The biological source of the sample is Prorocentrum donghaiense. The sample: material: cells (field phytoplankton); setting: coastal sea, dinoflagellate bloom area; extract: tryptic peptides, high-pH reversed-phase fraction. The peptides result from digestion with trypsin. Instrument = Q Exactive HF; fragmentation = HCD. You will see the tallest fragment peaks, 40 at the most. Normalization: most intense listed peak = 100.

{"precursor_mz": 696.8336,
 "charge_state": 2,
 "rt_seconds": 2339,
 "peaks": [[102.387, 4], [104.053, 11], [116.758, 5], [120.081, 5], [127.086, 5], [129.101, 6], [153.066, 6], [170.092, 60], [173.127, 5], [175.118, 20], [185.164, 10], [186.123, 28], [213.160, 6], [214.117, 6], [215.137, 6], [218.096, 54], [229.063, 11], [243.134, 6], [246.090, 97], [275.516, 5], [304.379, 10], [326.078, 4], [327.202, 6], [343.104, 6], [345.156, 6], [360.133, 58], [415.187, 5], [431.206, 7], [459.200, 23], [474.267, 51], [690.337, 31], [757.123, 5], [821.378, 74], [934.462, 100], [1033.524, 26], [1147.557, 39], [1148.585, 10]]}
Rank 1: NMNVLMTDLGER (high)
Mass error: -0.8 ppm
Explained intensity: 77%
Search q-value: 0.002
Measured neutral mass: 1391.653 Da
Residues the ladder does not order: N1-M2, T7-D8, L9-E11
Peak annotations: y1 (175.118); y4 (474.267); y6 (690.337); y7 (821.378); y8 (934.462); y9 (1033.524); b2 (246.090); b3 (360.133); b4 (459.200); b2-NH3 (229.063); b3-NH3 (343.104); a2 (218.096); a4 (431.206); VL-CO internal (185.164); NV-CO internal (186.123); VL internal (213.160); NV internal (214.117); NVL internal (327.202); MNV internal (345.156); immonium M (104.053)